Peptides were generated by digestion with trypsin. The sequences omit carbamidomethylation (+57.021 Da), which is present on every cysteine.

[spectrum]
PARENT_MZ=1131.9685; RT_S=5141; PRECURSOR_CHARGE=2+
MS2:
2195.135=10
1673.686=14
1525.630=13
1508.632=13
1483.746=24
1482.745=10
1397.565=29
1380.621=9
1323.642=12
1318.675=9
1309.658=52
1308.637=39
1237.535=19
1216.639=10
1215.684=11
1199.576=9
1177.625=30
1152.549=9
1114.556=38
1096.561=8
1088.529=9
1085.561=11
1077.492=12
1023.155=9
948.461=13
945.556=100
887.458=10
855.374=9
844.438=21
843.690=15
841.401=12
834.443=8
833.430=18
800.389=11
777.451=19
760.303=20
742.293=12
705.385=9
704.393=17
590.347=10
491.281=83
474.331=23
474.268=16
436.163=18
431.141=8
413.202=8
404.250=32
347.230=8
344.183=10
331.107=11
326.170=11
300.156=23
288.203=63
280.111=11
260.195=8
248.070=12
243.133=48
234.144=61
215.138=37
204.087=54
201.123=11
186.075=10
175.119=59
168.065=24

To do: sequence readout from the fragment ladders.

The precursor's neutral mass is 2261.922 Da, given m/z 1131.9685 and charge 2+.

y series, reading in from the C-terminus, initial value water plus a proton (19.018):
y2 234.144: +215.126 = possibly K + S (order not shown)
y3 347.230: +113.086 = L/I
y4 404.250: +57.020 = G
y5 491.281: +87.031 = S
y6 590.347: +99.066 = V
y7 704.393: +114.046 = N
y8 833.430: +129.037 = E
y9 948.461: +115.031 = D
y10 1077.492: +129.031 = E
y11 1237.535: +160.043 = C(+57.02)
y12 1397.565: +160.030 = C(+57.02)
y13 1525.630: +128.065 = Q
The gap from the last y ion to the whole peptide (MH+) is 737.30, which corresponds to a gap, not read here

b-ion ladder, read starting at the N-terminus, from a single proton (1.007):
b2 243.133: +242.126 = possibly E + L/I, or K + N (order not shown)
b3 344.183: +101.050 = T

From b 344.183, y 1525.630 and the neutral mass: 394.12 = a gap, not read here

Putting the steps together: (242.126 Da)T(394.12 Da)QCCEDENVSGL(215.126 Da). This is not a full sequence. Each L may be isoleucine.

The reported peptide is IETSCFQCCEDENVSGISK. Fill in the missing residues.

242.126 = IE (calculated 242.127)
394.12 = SC(cam)F (calculated 394.131)
215.126 = SK (calculated 215.127)
The whole peptide comes to 2261.924 Da, against 2261.922 measured.

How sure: 99%
Peak assignments:
a_2	215.138
y_2	234.144
b_2	243.133
b_3-H2O	326.170
b_3	344.183
y_3	347.230
y_4	404.250
b_4-H2O	413.202
CFQ internal	436.163
y_5	491.281
y_6	590.347
y_7	704.393
y_8	833.430
y_9	948.461
y_10	1077.492
y_11	1237.535
y_12	1397.565
y_13	1525.630